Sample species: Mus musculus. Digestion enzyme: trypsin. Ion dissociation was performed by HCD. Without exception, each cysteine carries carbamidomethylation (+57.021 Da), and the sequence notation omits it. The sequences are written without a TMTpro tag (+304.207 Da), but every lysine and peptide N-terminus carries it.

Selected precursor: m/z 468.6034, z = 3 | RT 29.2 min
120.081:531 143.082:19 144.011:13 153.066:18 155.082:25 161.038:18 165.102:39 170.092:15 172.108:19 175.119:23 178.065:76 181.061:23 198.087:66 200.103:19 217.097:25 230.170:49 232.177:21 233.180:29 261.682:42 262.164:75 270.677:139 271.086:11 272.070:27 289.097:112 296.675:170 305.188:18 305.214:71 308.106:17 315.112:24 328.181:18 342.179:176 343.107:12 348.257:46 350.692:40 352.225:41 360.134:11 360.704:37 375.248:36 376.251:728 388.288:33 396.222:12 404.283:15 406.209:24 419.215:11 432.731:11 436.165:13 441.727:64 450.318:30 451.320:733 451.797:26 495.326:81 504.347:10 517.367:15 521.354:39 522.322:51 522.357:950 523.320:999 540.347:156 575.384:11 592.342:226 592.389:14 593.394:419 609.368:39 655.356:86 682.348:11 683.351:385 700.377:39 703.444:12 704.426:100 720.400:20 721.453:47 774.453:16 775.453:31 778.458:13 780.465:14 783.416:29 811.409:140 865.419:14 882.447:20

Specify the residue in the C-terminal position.
That is lysine (K).

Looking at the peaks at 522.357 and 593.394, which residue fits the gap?
The difference is 71.037, which corresponds to alanine (A), residue mass 71.037.

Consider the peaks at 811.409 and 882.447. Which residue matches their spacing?
The spacing comes out at 71.038. That corresponds to alanine (A), residue mass 71.037.

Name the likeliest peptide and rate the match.
1. AFCQAAK - high, 99%

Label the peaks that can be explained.
523.320 is b2; 522.357 is y2; 451.320 is y1; 376.251 is b1; 120.081 is F immonium; 593.394 is y3; 683.351 is b3; 811.409 is b4; 289.097 is int CQ; 704.426 is y4-NH3; 655.356 is a3; 495.326 is a2; 305.214 is intact tag; 721.453 is y4; 348.257 is a1; 261.682 is y2^2; 783.416 is a4; 882.447 is b5; 172.108 is int QA-CO; 200.103 is int QA; 143.082 is int AA; 308.106 is int FC; 865.419 is b5-NH3; 436.165 is int FCQ; 703.444 is y4-H2O; 432.731 is y5-NH3^2; 360.134 is int CQA; 575.384 is y3-H2O; 504.347 is y2-H2O

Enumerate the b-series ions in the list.
b1, b2, b3, b4 and b5.

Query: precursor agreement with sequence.
The calculated m/z comes out at 468.6035, for an error of -0.3 ppm.